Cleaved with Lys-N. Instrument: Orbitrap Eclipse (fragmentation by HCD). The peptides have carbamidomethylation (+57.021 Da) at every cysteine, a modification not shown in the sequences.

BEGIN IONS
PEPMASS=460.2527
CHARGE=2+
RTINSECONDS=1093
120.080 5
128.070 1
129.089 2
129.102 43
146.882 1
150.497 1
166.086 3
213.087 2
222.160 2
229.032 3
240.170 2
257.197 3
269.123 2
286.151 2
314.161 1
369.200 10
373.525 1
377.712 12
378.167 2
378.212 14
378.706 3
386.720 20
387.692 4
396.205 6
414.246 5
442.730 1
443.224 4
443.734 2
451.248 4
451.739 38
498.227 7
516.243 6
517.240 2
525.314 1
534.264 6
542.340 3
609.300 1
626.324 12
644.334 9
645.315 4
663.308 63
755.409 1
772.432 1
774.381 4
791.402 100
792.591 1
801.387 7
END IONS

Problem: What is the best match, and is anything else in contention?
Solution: KKERPDF
Conf.: almost certain, 99%

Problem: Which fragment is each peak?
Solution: 166.086 = y(1); 378.167 = y(3); 534.264 = y(4); 663.308 = y(5); 791.402 = y(6); 396.205 = y(6)²⁺; 257.197 = b(2); 542.340 = b(4); 377.712 = b(6)²⁺; 517.240 = y(4)-NH3; 774.381 = y(6)-NH3; 387.692 = y(6)-NH3²⁺; 240.170 = b(2)-NH3; 525.314 = b(4)-NH3; 369.200 = b(6)-NH3²⁺; 451.248 = precursor-H2O²⁺; 451.739 = precursor-NH3²⁺; 213.087 = internal PD; 286.151 = internal ER; 414.246 = internal KER; 498.227 = internal ERPD; 120.080 = imm(F)

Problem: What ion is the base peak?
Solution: At m/z 791.402: y(6), corresponding to the last 6 residues (KERPDF), charge 1+.

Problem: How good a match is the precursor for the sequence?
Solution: Compared with the calculated m/z (460.2534), the error amounts to -1.6 ppm.

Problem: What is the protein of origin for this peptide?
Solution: Cytochrome c oxidase subunit NDUFA4 (NDUFA4, O00483), residues 75 to 81.